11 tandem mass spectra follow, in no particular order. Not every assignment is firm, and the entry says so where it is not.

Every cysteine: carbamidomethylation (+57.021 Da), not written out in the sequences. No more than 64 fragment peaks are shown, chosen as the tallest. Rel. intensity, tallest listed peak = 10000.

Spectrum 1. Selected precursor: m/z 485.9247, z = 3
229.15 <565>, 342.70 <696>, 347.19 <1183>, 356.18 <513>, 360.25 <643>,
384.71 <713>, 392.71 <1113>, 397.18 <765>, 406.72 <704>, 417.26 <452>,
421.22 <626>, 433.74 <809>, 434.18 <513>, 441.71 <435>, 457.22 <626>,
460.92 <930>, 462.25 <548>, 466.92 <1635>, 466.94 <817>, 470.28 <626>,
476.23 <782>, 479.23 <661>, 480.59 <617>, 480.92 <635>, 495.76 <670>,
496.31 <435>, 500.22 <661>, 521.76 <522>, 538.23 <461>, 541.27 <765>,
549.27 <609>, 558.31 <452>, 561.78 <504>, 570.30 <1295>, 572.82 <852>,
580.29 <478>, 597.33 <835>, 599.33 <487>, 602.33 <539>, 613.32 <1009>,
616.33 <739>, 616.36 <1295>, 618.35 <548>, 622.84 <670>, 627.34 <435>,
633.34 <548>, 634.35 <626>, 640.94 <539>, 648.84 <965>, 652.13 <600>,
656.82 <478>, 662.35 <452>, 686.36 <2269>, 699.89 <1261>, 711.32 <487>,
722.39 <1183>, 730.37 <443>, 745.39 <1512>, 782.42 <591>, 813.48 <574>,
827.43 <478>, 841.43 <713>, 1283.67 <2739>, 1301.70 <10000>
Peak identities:
* 347.19 = b7-H2O++
* 421.22 = y7-NH3++
* 466.92 = y12+++
* 470.28 = y4-NH3
* 476.23 = b9-H2O++
* 549.27 = b10++
* 580.29 = b6-H2O
* 599.33 = y5-NH3
* 622.84 = y10++
* 745.39 = y6
* 1283.67 = y11-H2O
* 1301.70 = y11
Possible peptides: {"GPGTRELEEQALR": "80%"}
Precursor neutral mass: 1454.752 Da

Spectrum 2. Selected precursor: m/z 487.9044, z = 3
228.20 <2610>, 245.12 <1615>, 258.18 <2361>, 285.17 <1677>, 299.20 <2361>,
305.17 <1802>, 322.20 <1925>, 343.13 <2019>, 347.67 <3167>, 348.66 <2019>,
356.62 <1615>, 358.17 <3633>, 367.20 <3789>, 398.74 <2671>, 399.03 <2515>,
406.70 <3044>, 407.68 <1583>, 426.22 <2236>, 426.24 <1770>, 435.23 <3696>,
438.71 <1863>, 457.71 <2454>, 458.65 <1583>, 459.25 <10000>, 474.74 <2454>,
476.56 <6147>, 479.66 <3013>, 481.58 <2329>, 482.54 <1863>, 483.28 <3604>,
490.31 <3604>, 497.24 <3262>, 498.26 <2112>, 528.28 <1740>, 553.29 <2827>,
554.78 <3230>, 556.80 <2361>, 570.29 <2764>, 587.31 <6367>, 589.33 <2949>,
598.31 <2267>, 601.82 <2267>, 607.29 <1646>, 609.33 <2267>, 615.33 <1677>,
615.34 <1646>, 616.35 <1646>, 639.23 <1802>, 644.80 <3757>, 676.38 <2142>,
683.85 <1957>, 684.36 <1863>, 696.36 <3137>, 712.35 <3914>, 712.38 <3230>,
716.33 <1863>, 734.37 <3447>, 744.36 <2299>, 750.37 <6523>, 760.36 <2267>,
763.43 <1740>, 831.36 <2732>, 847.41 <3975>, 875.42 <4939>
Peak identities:
* 285.17 = b3
* 322.20 = y2
* 347.67 = b7-H2O++
* 459.25 = y3
* 497.24 = b5
* 570.29 = y4-NH3
* 587.31 = y4
* 598.31 = b6
* 712.35 = b7
* 750.37 = y5
* 847.41 = y6-NH3
* 875.42 = b8
Possible peptides: {"AGRPDTNYQHFR": "90%"}
Share of listed intensity explained: 28%
Precursor neutral mass: 1460.691 Da

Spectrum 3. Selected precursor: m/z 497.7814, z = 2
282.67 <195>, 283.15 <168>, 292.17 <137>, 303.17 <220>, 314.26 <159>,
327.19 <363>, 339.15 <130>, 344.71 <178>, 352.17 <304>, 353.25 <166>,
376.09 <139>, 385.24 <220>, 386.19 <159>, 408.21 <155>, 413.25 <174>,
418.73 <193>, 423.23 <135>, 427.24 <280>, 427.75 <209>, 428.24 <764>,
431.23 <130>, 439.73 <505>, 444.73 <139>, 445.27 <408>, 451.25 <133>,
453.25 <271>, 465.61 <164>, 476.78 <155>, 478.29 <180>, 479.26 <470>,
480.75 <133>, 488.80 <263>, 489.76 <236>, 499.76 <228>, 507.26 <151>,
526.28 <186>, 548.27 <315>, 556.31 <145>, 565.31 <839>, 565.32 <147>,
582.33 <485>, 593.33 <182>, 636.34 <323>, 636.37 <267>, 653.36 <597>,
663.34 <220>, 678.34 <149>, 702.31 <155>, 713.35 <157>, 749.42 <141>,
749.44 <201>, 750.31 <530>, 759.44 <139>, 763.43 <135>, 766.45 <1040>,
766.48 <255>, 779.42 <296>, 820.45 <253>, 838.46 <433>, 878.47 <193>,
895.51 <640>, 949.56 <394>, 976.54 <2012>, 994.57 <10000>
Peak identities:
* 283.15 = y5-NH3++
* 327.19 = y6++
* 408.21 = int(HGGR)
* 413.25 = b4
* 428.24 = y4-NH3
* 439.73 = y8-NH3++
* 445.27 = y4
* 565.31 = y5-NH3
* 582.33 = y5
* 636.34 = y6-NH3
* 653.36 = y6
* 749.42 = y7-NH3
* 766.45 = y7
* 820.45 = b8
* 878.47 = y8-NH3
* 895.51 = y8
* 994.57 = precursor
Possible peptides: {"VEIAHGGRR": "45%", "VELAHGGRR": "45%"}
Leucine and isoleucine cannot be told apart here.
Precursor neutral mass: 993.548 Da

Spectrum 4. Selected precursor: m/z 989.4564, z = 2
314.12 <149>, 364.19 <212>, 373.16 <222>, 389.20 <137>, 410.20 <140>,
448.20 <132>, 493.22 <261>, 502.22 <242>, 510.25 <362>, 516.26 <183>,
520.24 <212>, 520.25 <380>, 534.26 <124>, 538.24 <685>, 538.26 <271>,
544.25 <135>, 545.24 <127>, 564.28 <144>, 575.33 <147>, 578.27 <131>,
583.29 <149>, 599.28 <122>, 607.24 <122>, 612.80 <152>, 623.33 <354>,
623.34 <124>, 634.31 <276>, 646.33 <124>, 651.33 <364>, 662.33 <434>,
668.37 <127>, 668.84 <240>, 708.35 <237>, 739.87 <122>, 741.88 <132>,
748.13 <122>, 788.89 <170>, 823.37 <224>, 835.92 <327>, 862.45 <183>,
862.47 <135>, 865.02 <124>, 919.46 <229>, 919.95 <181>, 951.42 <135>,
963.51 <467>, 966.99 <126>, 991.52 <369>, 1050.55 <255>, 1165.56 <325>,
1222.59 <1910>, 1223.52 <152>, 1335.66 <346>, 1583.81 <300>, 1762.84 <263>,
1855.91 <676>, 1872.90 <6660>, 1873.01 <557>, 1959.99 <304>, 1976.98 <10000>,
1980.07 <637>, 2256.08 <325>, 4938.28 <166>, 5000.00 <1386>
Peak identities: nothing assigned
Possible peptides: unidentified
Precursor neutral mass: 1976.898 Da

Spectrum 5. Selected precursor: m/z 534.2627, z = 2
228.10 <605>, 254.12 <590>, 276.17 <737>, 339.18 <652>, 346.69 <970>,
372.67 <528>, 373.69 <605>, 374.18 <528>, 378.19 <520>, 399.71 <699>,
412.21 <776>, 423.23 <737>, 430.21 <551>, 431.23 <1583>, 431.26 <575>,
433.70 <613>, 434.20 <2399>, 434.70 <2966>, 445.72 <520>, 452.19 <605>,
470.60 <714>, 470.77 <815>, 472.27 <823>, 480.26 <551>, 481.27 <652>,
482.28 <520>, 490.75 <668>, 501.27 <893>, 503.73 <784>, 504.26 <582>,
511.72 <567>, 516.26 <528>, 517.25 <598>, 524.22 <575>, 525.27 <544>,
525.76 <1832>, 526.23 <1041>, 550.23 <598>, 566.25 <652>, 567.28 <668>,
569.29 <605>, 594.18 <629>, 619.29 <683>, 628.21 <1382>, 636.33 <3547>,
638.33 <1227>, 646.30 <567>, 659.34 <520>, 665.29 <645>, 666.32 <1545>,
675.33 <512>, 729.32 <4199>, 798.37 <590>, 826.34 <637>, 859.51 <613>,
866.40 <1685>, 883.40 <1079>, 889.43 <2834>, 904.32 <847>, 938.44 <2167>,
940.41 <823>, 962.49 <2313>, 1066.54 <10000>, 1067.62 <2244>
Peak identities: nothing assigned
Possible peptides: unknown
Precursor neutral mass: 1066.511 Da

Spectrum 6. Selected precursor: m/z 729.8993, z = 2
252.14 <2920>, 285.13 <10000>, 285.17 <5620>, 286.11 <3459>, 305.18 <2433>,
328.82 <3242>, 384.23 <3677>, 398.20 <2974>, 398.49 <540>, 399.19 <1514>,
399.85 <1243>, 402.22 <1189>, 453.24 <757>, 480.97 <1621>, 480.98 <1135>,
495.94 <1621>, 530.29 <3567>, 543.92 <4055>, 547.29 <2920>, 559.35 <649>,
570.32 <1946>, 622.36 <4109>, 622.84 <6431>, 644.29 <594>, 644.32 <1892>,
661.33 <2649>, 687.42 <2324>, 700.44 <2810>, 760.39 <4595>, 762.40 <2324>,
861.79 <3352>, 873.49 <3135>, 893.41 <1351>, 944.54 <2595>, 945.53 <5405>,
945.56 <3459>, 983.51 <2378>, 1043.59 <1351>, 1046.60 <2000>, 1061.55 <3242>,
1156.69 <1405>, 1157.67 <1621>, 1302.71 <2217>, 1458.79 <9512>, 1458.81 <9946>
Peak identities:
* 286.11 = b3-NH3
* 399.19 = b4-NH3
* 547.29 = y4
* 622.36 = y11++
* 661.33 = y5
* 760.39 = y6
* 873.49 = y7
* 1043.59 = y9
* 1156.69 = y10
* 1458.81 = precursor
Possible peptides: {"SQSLVALVNDKER": "95%"}
Share of listed intensity explained: 25%
Precursor neutral mass: 1457.784 Da

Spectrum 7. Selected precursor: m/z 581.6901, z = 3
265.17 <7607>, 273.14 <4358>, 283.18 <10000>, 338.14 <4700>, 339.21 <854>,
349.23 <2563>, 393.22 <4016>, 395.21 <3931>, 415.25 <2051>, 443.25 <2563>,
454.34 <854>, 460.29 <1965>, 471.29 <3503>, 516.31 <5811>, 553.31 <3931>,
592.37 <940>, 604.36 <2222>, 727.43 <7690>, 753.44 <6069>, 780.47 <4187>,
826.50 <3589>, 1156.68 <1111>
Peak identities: nothing assigned
Possible peptides: no confident match
Precursor neutral mass: 1742.048 Da

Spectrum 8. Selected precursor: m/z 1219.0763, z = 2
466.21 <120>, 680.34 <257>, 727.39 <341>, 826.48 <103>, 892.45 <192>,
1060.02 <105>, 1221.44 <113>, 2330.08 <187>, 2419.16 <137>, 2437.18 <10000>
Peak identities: nothing assigned
Possible peptides: no peptide assigned
Precursor neutral mass: 2436.138 Da

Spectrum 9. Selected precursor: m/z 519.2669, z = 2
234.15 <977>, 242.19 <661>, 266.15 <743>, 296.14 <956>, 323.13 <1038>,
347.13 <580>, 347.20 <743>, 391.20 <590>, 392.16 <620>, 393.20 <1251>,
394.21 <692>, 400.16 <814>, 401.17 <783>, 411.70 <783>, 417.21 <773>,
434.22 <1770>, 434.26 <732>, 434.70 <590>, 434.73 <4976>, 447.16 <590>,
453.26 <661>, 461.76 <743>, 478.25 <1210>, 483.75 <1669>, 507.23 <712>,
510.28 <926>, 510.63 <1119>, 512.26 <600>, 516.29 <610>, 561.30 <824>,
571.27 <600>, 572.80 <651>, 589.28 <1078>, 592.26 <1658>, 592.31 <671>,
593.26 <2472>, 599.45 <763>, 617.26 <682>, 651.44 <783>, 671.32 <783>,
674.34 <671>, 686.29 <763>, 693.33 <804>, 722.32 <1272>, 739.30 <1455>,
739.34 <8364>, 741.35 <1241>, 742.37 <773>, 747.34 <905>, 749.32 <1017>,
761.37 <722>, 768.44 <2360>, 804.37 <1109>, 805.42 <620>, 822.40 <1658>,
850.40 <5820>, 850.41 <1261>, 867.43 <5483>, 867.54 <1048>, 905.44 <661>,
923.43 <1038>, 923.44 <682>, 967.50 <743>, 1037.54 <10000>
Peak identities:
* 234.15 = y2
* 391.20 = int(KFD)
* 434.22 = y7++
* 483.75 = y8++
* 561.30 = b5
* 592.26 = y5
* 739.34 = y6
* 850.40 = y7-NH3
* 867.43 = y7
* 1037.54 = precursor
Possible peptides: {"AVKFDENSK": "85%"}
Share of listed intensity explained: 41%
Precursor neutral mass: 1036.519 Da

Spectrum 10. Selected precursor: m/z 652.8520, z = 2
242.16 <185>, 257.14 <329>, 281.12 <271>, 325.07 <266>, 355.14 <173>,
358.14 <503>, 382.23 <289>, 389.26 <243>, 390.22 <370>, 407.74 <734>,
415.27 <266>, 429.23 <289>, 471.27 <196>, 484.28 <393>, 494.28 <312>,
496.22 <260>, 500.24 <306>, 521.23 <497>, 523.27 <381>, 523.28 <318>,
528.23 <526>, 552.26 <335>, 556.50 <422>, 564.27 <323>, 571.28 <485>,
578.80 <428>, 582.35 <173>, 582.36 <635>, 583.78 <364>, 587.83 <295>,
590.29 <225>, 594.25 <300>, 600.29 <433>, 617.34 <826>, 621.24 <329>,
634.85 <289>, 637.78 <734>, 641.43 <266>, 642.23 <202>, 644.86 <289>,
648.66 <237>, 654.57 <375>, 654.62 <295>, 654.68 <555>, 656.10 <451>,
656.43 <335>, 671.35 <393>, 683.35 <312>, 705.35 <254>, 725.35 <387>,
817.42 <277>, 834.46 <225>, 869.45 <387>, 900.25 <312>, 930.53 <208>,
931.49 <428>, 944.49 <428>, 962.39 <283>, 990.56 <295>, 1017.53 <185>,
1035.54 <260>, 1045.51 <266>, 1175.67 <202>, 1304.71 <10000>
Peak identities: nothing assigned
Possible peptides: no reliable match
Precursor neutral mass: 1303.689 Da

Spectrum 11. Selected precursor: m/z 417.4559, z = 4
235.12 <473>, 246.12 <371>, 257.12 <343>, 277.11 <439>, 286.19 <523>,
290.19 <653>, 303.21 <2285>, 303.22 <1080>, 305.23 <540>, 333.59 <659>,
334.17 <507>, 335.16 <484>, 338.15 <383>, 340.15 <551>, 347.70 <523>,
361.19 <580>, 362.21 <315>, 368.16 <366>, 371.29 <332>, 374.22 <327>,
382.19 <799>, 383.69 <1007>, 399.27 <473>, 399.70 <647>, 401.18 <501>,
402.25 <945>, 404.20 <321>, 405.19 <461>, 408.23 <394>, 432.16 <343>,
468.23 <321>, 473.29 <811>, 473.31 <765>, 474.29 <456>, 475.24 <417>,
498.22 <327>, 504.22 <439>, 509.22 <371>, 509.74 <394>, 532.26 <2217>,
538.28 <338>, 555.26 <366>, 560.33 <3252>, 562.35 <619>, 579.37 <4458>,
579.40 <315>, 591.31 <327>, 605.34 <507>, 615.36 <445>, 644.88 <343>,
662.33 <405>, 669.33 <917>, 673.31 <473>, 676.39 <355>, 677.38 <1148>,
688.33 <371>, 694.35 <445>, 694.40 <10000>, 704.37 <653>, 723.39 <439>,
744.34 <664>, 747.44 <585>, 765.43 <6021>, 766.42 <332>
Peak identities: nothing assigned
Possible peptides: unidentified
Precursor neutral mass: 1665.794 Da

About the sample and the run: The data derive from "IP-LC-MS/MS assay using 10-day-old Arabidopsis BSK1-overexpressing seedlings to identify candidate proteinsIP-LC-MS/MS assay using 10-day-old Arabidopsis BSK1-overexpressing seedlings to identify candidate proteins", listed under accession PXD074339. The sample is from Arabidopsis thaliana. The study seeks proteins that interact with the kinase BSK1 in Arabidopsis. The sample: material: seedlings; time: 10 days; extract: anti-GFP immunoprecipitation. Proteins were cut into peptides with trypsin. Fragmentation: CID; instrument: timsTOF Pro.